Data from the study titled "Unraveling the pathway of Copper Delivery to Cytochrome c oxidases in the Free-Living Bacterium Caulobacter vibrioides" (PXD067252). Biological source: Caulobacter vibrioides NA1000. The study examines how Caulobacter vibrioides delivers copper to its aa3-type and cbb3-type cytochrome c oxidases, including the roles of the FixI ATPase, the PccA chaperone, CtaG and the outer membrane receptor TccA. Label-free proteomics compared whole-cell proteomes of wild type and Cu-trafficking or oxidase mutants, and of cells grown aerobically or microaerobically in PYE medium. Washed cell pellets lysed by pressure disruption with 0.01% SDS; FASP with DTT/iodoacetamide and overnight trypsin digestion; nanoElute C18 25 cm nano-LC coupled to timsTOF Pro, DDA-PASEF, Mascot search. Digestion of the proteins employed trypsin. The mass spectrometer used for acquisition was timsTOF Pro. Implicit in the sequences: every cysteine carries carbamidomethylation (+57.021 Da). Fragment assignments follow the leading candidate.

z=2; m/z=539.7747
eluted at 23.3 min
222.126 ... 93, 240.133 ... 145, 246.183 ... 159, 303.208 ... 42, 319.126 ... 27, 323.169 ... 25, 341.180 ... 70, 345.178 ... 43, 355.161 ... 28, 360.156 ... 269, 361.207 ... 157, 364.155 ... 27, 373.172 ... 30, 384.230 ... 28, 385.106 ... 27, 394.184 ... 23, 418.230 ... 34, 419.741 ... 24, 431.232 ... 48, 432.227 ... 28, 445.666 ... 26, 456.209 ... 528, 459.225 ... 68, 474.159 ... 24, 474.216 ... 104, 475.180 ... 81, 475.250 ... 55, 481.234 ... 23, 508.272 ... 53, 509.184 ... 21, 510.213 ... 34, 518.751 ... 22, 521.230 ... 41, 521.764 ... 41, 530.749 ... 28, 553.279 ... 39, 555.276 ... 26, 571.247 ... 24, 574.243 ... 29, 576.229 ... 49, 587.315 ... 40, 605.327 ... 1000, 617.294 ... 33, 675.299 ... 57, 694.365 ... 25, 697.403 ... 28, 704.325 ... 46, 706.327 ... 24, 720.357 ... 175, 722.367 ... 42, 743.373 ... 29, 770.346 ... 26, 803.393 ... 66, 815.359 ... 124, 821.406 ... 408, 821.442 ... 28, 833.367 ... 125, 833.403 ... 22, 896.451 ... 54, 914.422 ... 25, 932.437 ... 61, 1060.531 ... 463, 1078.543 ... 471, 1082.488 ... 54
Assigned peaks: 246.183 y2 +VK; 361.207 y3 +D; 508.272 y4 +F; 605.327 y5 +P; 720.357 y6 +D; 821.406 y7 +T; 475.250 y8++ +K; 474.216 b4; 833.367 b7 +PFD; 932.437 b8 +V; 587.315 y5-H2O; 803.393 y7-H2O; 240.133 b2-H2O; 341.180 b3-H2O; 456.209 b4-H2O; 815.359 b7-H2O; 914.422 b8-H2O; 1078.543 p; 345.178 internal KTD; 360.156 internal DPF; 459.225 internal PFDV; 475.180 internal DPFD
Sequence: EKTDPFDVK
Certainty: very high
Alternative assignments: none close
Modified residues: none
Chemical formula: C48H75N11O17
Precursor error: +0.6 ppm
Share of listed intensity explained: 70%
Bonds covered: 8 of 8
Taxon: Caulobacter vibrioides
Order taken from the database: none